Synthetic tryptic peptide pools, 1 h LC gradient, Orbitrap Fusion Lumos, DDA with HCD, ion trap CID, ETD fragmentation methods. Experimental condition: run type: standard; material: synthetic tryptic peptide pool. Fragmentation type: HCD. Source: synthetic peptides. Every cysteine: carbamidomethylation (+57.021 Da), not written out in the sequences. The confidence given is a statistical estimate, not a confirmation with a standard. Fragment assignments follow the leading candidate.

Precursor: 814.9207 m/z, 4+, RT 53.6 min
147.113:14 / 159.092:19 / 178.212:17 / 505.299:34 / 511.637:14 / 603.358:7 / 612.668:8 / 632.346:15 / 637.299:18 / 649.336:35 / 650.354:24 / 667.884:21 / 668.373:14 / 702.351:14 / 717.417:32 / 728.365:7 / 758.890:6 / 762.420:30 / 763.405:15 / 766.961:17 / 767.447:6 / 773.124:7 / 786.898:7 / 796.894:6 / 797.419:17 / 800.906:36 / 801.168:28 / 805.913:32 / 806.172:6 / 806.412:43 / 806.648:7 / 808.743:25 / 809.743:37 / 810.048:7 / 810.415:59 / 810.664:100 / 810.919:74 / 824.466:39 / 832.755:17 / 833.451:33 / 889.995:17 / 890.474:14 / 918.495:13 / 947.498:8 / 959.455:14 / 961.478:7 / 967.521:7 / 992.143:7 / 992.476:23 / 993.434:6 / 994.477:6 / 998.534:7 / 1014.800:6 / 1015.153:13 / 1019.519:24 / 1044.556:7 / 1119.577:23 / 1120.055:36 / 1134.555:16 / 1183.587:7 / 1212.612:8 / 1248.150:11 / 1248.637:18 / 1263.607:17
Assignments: 147.113 = y_1+ | 159.092 = imm W | 505.299 = b_10++ | 511.637 = b_15+++ | 603.358 = b_12++ | 612.668 = b_18+++ | 649.336 = y_5+ | 667.884 = b_13++ | 702.351 = y_12-H2O++ | 717.417 = b_14++ | 762.420 = y_6+ | 766.961 = b_15++ | 808.743 = b_23+++ | 810.415 = p-H2O++++ | 810.664 = p-NH3++++ | 810.919 = p-NH3++++ M+1 | 824.466 = b_16++ | 833.451 = y_7+ | 889.995 = b_17++ | 918.495 = b_18++ | 1019.519 = y_8+ | 1119.577 = b_22++ | 1134.555 = y_9+ | 1212.612 = b_23++ | 1248.150 = b_24++ | 1248.637 = b_24++ M+1 | 1263.607 = y_10+
Putative IDs:
* HLLHLPGLGAPVEVVDMGGTEDWALCQTLK (99%)
Modified residues: only the fixed ones | Precursor error: +3.6 ppm | Explained intensity: 57% | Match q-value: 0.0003 | Precursor neutral mass: 3255.654 Da